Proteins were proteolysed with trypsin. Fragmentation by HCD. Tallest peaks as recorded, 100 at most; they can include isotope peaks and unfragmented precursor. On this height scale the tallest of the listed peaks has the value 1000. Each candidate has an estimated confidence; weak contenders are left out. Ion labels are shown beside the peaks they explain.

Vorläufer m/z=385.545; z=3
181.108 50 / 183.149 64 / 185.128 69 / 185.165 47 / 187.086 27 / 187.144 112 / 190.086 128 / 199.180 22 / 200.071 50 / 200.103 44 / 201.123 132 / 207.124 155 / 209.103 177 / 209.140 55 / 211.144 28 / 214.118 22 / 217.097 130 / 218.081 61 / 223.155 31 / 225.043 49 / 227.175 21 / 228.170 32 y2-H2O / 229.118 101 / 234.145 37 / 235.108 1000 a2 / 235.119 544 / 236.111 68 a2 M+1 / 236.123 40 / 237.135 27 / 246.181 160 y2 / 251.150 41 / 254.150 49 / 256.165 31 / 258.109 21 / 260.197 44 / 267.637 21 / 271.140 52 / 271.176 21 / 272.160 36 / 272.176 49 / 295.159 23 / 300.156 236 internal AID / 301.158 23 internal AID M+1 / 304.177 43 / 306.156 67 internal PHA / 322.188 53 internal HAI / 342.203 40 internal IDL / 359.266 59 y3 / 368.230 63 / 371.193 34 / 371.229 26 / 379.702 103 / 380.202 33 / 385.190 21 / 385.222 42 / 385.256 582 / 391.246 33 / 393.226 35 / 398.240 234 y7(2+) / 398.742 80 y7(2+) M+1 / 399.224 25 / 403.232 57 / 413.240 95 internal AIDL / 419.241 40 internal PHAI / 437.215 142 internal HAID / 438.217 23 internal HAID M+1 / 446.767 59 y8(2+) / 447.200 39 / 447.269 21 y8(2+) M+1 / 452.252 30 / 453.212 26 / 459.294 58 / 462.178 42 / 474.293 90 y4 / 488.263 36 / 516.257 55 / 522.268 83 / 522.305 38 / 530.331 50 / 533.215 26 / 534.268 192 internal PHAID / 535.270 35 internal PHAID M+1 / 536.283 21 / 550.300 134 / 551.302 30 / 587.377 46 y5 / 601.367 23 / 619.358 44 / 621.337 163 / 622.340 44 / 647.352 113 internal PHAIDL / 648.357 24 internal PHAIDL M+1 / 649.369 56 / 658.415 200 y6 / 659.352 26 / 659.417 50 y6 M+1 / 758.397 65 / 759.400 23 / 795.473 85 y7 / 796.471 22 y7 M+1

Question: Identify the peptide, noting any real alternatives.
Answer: {"DFPHAIDLVK": "confident"}
Another precursor seems to contribute: LWPHVEFAR [z=3] - 393.226 is y3, 522.268 is y4, 621.337 is y5, 758.397 is y6